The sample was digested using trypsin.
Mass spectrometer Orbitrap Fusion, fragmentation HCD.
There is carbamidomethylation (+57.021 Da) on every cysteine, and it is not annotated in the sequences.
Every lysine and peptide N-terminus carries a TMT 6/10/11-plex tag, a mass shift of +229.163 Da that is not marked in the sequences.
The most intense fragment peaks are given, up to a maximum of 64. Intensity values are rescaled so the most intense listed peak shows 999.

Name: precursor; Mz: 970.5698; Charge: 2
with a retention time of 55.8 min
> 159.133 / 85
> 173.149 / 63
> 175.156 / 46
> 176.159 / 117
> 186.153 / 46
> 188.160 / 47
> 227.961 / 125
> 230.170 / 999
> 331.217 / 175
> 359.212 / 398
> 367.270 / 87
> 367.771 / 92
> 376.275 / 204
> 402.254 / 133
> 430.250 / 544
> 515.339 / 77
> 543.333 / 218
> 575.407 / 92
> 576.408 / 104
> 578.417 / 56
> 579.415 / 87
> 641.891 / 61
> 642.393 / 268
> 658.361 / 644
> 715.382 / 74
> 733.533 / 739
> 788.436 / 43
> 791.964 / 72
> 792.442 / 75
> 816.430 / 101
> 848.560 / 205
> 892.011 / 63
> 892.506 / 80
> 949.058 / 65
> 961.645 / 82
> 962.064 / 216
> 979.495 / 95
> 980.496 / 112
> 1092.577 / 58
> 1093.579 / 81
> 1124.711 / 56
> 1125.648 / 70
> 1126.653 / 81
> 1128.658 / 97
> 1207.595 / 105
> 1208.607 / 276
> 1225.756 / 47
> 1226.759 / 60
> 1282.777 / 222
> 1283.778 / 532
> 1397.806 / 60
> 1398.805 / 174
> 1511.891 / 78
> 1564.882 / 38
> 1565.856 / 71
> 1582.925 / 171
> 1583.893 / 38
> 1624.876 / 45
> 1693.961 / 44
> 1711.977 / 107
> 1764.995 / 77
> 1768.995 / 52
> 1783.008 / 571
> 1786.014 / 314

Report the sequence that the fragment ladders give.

The precursor is at m/z 970.5698, its charge is 2+, and its neutral mass is 1939.125 Da.

y ladder as read from the C-terminus, with water plus a proton (19.018) as the base:
y1 376.275: +357.257 = K(+229.16)
y2 733.533: +357.258 = K(+229.16)
y3 848.560: +115.027 = D
y4 961.645: +113.085 = L/I
y5 1124.711: +163.066 = Y
y6 1225.756: +101.045 = T
y7 1282.777: +57.021 = G
y8 1397.806: +115.029 = D
Between the last y ion and the whole peptide (MH+): 542.33 = a gap (residues unknown)

b series, N-terminal residue first, counted from a proton (1.007):
b1 359.212: +358.205 = E with the terminal +229.16
b2 430.250: +71.038 = A
b3 543.333: +113.083 = L/I
b4 658.361: +115.028 = D
b5 715.382: +57.021 = G
b6 816.430: +101.048 = T
b7 979.495: +163.065 = Y
b8 1092.577: +113.082 = L/I
b9 1207.595: +115.018 = D
Beyond the last b ion, up to the whole peptide (MH+, less water): 714.53 = possibly K(+229.16) + K(+229.16)

It matches EAIDGTYIDKK, which is 1939.123 Da by calculation. The mass differences alone cannot distinguish L from I.

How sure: confident, 99%
Labelled peaks:
* 230.170 = intact tag
* 331.217 = a1
* 359.212 = b1
* 376.275 = y1
* 402.254 = a2
* 430.250 = b2
* 515.339 = a3
* 543.333 = b3
* 641.891 = y7(2+)
* 658.361 = b4
* 715.382 = b5
* 733.533 = y2
* 788.436 = a6
* 816.430 = b6
* 848.560 = y3
* 961.645 = y4
* 962.064 = prec-NH3(2+)
* 979.495 = b7
* 980.496 = b7 iso1
* 1092.577 = b8
* 1124.711 = y5
* 1207.595 = b9
* 1225.756 = y6
* 1226.759 = y6 iso1
* 1282.777 = y7
* 1397.806 = y8